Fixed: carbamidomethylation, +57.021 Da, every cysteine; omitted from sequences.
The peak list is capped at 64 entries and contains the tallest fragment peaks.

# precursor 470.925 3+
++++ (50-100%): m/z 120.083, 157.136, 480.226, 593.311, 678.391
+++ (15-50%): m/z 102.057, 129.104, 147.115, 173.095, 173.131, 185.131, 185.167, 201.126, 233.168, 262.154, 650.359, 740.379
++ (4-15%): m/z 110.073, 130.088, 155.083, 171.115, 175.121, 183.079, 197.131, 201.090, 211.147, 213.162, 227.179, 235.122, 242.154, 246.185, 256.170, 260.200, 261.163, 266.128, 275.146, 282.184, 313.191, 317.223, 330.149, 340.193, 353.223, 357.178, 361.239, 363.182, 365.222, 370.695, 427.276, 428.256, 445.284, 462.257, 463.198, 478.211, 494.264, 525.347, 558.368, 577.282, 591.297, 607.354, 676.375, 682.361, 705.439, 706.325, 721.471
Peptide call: DPHQVEFLQAVK
Estimated confidence: high, 99%
Explained intensity: 28% | Bonds covered: 8 of 11 | Protein match: Glutamate dehydrogenase (gdhA, A0AAW9K6Q1) | Location: 19-30 | Precursor neutral mass: 1409.753 Da | Residues whose order the peaks leave open: D1-Q4
Assigned peaks:
m/z 120.08: imm(F)
m/z 147.12: y1
m/z 102.06: imm(E)
m/z 129.10: y1-H2O
m/z 705.44: y6
m/z 558.37: y5
m/z 445.28: y4
m/z 130.09: y1-NH3
m/z 428.26: y4-NH3
m/z 317.22: y3
m/z 478.21: b4
m/z 577.28: b5
m/z 110.07: imm(H)
m/z 591.30: PHQVE internal
m/z 363.18: PHQ internal
m/z 353.22: y6(2+)
m/z 706.33: b6
m/z 246.19: y2
m/z 313.19: LQA internal

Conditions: The sample: material: bacterial cells; medium: meat simulation medium; time: exponential growth phase. Proteolysis: trypsin. Spectra from Q Exactive HF-X, fragmentation method HCD.